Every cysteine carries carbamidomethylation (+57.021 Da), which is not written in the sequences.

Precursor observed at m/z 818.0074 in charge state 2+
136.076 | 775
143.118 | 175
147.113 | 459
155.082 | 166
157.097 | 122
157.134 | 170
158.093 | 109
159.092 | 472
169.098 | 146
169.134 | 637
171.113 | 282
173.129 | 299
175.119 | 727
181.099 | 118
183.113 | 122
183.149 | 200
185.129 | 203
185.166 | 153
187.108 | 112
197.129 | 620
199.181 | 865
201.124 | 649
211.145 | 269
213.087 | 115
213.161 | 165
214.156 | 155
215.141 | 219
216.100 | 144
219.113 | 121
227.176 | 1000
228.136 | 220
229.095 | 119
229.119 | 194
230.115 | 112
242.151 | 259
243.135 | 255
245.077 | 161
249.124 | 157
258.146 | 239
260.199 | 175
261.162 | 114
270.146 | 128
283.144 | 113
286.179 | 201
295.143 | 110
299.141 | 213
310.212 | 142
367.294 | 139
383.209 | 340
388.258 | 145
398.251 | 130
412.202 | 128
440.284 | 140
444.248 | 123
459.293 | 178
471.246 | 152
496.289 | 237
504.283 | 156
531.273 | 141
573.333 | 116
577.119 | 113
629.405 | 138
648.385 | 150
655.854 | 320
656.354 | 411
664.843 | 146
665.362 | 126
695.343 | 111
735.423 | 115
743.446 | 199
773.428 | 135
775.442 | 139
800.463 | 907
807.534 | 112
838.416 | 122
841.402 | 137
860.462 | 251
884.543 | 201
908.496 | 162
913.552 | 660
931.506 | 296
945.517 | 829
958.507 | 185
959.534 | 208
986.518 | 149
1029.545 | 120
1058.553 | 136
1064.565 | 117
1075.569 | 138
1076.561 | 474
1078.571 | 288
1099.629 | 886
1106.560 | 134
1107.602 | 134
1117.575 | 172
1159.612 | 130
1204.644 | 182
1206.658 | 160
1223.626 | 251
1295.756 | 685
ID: LLLPVWLGNGLALQK
How sure: confident, 99%
Other possibilities: none close
Chemical formula: C79H131N19O18
Calculated monoisotopic mass: 1633.9919 Da
Precursor mass error: +5.1 ppm
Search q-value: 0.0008
Observed mass: 1634.000 Da
Residues the ladder does not order: P4-V5, G10-L11, L13-Q14
Labelled peaks: 147.113 = y1 | 388.258 = y3 | 459.293 = y4 | 629.405 = y6 | 743.446 = y7 | 800.463 = y8 | 913.552 = y9 | 1099.629 = y10 | 1295.756 = y12 | 648.385 = y12(2+) | 227.176 = b2 | 258.146 = y2-NH3 | 199.181 = a2 | 229.095 = int. GNG | 242.151 = int. GLA | 310.212 = int. LPV | 383.209 = int. PVW | 159.092 = immonium W

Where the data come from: The proteins were cleaved with trypsin. Data were collected on Orbitrap Fusion Lumos.